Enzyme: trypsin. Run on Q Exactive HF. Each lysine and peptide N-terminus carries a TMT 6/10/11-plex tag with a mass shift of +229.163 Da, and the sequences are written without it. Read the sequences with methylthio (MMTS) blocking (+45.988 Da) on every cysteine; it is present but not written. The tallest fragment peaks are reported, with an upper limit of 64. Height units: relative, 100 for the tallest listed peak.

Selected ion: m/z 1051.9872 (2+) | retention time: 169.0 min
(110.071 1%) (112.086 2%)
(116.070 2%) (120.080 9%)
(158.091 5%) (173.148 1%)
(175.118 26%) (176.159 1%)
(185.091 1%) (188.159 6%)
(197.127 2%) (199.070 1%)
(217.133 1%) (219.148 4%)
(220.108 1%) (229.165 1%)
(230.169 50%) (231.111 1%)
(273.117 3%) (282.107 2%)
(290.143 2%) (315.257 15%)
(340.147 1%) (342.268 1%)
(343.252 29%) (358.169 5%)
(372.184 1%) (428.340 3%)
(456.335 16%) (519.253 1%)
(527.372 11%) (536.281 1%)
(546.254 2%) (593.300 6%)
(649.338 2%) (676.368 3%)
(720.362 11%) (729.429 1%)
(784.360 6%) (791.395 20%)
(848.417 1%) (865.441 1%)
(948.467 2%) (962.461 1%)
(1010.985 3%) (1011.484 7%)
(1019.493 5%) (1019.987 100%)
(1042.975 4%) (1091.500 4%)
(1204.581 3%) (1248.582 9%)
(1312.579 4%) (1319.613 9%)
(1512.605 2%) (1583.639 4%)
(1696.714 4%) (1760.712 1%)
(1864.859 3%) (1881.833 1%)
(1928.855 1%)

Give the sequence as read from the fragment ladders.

The neutral mass is 2101.960 Da for the 2+ precursor at m/z 1051.9872.

y series, reading in from the C-terminus, initial value water plus a proton (19.018):
y1 175.118: +156.100 = R
y2 290.143: +115.025 = D
y4 536.281: +246.138 = a gap, perhaps F + V
y6 784.360: +248.079 = a gap, perhaps C(+45.99) + V, or M(+15.99) + T
y(n) 1312.579: +528.219 = a stretch of undetermined residues
y(n) 1760.712: +448.133 = a stretch of undetermined residues
Subtract the last y ion from the whole peptide (MH+): 342.26 = L/I with the terminal +229.16

Stepping through the b ions from the N-terminus, beginning from a proton (1.007):
b1 343.252: +342.245 = L/I with the terminal +229.16
b2 456.335: +113.083 = L/I
b3 527.372: +71.037 = A
b4 676.368: +148.996 = C(+45.99)
b5 791.395: +115.027 = D
b6 848.417: +57.022 = G
b7 962.461: +114.044 = N
b8 1091.500: +129.039 = E
b9 1204.581: +113.081 = L/I
b10 1319.613: +115.032 = D
b(n) 1928.855: +609.242 = a stretch of undetermined residues
What remains between the final b ion and the whole peptide (MH+, less water)? 156.10 = R

Together the steps give LLACDGNELD[248.079 Da][246.138 Da]DR, with each open stretch written as its mass. I and L are not distinguished.

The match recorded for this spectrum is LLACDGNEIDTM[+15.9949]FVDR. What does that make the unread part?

- TM[+15.9949]: calculated 248.083, observed 248.079
- FV: calculated 246.137, observed 246.138
The whole peptide comes to 2101.969 Da, against 2101.960 measured.

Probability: 0.99
Matched peaks: y1 at 175.118; y2 at 290.143; y4 at 536.281; y6 at 784.360; y11 at 1312.579; y15 at 1760.712; b1 at 343.252; b2 at 456.335; b3 at 527.372; b4 at 676.368; b5 at 791.395; b6 at 848.417; b7 at 962.461; b8 at 1091.500; b9 at 1204.581; b10 at 1319.613; b15 at 1928.855; y1-NH3 at 158.091; y2-NH3 at 273.117; y3-NH3 at 372.184; y4-NH3 at 519.253; y6-CH4SO at 720.362; y8-CH4SO at 948.467; y11-CH4SO at 1248.582; y13-CH4SO at 1512.605; y14-CH4SO at 1583.639; y15-CH4SO at 1696.714; b15-CH4SO at 1864.859; a1 at 315.257; a2 at 428.340; precursor-CH4SO++ at 1019.987; precursor-H2O++ at 1042.975; immonium R-NH3 at 112.086; immonium F at 120.080; cleaved tag at 230.169